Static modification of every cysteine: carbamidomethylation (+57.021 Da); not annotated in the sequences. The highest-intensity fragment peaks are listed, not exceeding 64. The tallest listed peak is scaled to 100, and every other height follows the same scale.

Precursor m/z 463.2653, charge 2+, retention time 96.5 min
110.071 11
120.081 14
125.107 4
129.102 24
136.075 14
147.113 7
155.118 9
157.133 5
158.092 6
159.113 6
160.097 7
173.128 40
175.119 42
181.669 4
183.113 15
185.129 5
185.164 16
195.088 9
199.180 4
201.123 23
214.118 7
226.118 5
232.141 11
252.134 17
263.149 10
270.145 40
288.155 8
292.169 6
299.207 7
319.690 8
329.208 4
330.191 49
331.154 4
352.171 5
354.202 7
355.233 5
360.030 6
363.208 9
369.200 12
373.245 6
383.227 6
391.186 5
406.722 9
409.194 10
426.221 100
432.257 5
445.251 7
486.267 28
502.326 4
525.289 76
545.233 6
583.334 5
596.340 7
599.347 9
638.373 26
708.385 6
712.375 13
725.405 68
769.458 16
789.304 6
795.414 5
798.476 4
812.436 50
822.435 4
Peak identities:
mz,ion
110.071,immonium H
158.092,y1-NH3
173.128,a2
175.119,y1
183.113,b2-H2O
195.088,internal GH
201.123,b2
232.141,y2
263.149,y5^2
270.145,b3-H2O
288.155,b3
319.690,y6^2
352.171,y3-NH3
354.202,y7-H2O^2
363.208,y7^2
369.200,y3
383.227,b4-H2O
406.722,y8^2
409.194,y4-NH3
426.221,y4
525.289,y5
638.373,y6
708.385,y7-NH3
725.405,y7
795.414,y8-NH3
812.436,y8
Best hit: LSSLVGHGR (99%)
Modifications: none | Molecular formula: C39H68N14O12 | Calculated monoisotopic mass: 924.5141 Da | Cleavages seen: 8 of 8 | Source protein: Probable enoyl-CoA hydratase EchA6 (echA6, P9WNP1) | Protein positions: 138-146 | Protein's organism: Mycobacterium tuberculosis

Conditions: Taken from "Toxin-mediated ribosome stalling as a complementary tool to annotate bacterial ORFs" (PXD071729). The origin of the sample is Mycobacterium tuberculosis H37Rv. For digestion, trypsin was used. Measurements were performed with Orbitrap Eclipse as the instrument.